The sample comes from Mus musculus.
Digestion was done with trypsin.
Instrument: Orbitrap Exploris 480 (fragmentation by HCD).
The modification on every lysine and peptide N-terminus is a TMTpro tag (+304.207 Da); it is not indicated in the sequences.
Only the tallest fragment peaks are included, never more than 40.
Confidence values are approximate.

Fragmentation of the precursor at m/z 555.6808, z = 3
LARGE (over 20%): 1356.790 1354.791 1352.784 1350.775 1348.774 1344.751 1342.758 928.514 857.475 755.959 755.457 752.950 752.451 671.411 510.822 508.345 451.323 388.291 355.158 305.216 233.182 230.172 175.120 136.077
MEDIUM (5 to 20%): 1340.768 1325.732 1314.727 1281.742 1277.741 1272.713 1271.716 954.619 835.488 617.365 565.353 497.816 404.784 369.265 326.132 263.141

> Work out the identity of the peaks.
- 451.32: y1 +K
- 508.35: y2 +G
- 671.41: y3 +Y
- 857.48: y5 +GE
- 928.51: y6 +A
- 369.27: b1 2+ +K
- 404.78: b2 2+ +A
- 497.82: b4 2+ +GE
- 136.08: imm Y
- 305.22: cleaved tag

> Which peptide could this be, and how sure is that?
KAGEYGK (98%)

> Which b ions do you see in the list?
b1, b2 and b4.

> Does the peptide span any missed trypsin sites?
The missed-cleavage count is 1, with no cut after K1.

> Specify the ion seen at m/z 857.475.
Assignment for m/z 857.475: y5, i.e. the last 5 residues (GEYGK), charge 1+.